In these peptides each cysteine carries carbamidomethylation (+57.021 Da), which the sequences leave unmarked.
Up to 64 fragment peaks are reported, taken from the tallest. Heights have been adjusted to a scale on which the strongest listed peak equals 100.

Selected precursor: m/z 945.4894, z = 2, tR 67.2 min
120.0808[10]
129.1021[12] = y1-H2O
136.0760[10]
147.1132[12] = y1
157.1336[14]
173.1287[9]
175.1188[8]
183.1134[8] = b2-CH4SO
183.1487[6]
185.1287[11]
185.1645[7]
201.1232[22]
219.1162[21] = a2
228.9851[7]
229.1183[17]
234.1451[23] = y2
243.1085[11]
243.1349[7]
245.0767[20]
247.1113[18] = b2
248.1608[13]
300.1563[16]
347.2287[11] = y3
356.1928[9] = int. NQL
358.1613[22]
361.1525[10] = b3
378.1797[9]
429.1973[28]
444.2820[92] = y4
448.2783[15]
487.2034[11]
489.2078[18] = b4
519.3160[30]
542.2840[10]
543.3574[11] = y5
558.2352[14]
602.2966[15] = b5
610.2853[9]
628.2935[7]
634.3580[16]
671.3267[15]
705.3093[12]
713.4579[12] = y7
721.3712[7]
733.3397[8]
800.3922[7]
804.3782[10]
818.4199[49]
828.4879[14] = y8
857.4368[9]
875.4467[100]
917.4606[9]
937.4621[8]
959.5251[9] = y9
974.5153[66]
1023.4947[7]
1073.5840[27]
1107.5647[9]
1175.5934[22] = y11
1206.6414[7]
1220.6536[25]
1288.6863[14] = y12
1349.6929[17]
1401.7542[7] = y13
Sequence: M(ox)VNQLLSEMDGIVPLSK
Certainty: confident, 99%
Mods: oxidation on M1
Chemical formula: C81H140N20O27S2
Error: +0.2 ppm
Share of listed intensity explained: 31%
Bond coverage: 13 of 16
Neutral mass: 1888.964 Da
Order not fixed by the main ion series: M1-V2, S7-E8, G11-I12

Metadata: The sample: organism: Metallosphaera javensis and Candidatus Micrarchaeota ARM-1; material: whole cells; treatment: co-culture with symbiont ARM-1. The enzyme used for digestion was trypsin. Spectra from Orbitrap Exploris 480, fragmentation method HCD.